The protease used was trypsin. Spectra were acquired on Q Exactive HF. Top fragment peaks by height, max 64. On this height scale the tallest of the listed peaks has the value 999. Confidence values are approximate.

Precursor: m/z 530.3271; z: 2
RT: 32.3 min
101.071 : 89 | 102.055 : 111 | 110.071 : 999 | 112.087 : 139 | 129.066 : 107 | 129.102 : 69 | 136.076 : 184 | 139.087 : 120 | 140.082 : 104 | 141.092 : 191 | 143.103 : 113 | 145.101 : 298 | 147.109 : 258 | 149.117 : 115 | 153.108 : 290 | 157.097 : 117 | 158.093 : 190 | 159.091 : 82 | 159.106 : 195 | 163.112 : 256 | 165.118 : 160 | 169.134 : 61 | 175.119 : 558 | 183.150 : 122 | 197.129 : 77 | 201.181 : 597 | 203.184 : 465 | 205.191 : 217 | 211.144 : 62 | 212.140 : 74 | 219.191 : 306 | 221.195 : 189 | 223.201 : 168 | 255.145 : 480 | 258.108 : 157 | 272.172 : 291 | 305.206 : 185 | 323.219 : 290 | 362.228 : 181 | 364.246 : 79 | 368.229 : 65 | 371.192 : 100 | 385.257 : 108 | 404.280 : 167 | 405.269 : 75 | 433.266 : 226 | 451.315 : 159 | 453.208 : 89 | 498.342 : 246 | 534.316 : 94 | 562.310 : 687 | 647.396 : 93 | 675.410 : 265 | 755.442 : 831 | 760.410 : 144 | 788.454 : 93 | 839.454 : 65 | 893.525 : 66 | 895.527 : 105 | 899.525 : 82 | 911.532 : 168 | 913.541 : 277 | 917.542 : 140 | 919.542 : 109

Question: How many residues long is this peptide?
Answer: 7 residues long.

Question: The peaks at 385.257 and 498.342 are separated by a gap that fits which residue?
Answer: Gap: 113.085 | Match: leucine or isoleucine (L/I) | Residue mass: 113.084

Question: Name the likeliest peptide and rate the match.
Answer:
#1 (itraq8)-GAEILPR (confidence 99%)

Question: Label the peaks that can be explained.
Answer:
175.119  y1 +R
272.172  y2 +P
385.257  y3 +L
498.342  y4 +I
362.228  b1 +(itraq8)-G
433.266  b2 +A
562.310  b3 +E
675.410  b4 +I
158.093  y1-NH3
255.145  y2-NH3
368.229  y3-NH3
405.269  a2
534.316  a3
102.055  Imm-E
112.087  Imm-R-NH3

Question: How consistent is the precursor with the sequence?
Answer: The theoretical value, m/z 530.3268, yields a relative error of +0.5 ppm.

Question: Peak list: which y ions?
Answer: y1, y2, y3 and y4.

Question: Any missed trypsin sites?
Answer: There are none.

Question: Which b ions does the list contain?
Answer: b1, b2, b3 and b4.